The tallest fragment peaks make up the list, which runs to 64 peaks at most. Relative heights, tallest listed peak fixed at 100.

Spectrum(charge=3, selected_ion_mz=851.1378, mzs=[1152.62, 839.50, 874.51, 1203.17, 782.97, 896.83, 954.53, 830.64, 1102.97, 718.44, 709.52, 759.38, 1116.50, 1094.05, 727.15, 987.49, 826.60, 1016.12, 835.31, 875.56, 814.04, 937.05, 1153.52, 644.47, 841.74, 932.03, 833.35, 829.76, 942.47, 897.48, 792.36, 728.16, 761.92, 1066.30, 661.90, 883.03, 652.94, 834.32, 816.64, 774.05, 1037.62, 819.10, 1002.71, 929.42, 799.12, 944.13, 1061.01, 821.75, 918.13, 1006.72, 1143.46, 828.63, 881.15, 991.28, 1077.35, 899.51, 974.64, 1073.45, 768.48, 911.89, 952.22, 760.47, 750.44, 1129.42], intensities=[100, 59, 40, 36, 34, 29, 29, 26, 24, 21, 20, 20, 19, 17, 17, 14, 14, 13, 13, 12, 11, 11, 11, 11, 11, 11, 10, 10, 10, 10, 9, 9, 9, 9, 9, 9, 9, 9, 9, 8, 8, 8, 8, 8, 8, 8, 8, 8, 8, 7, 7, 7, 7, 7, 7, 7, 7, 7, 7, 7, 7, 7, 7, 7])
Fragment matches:
y6	644.47
y7	759.38
y8	874.51
y9	987.49
y10	1116.50
b11	1037.62
b14(2+)	661.90
b15(2+)	718.44
b16(2+)	782.97
b17(2+)	839.50
b19(2+)	954.53
b23(2+)	1152.62
b24(2+)	1203.17
b7 or b15-18(2+)	709.52
y7 iso1	760.47
y8 iso1	875.56
Sequences that fit:
1. RPGAVLDAGSLIATLELDDPSLVTK (confidence 99%)
Modifications: none
Share of listed intensity explained: 47%
Backbone bonds with an ion: 9 of 24
Residues the ladder does not order: R1-L11, I12-T14, P20-V23

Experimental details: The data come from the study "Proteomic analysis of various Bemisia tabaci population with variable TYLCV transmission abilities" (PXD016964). The sample was prepared from Bemisia tabaci. Experimental condition: material: whole adult insects; medium: cotton seedlings. Proteolysis: trypsin. Instrument of acquisition: LTQ Orbitrap Velos. Low-resolution MS/MS; allow 0.5 m/z on fragment masses.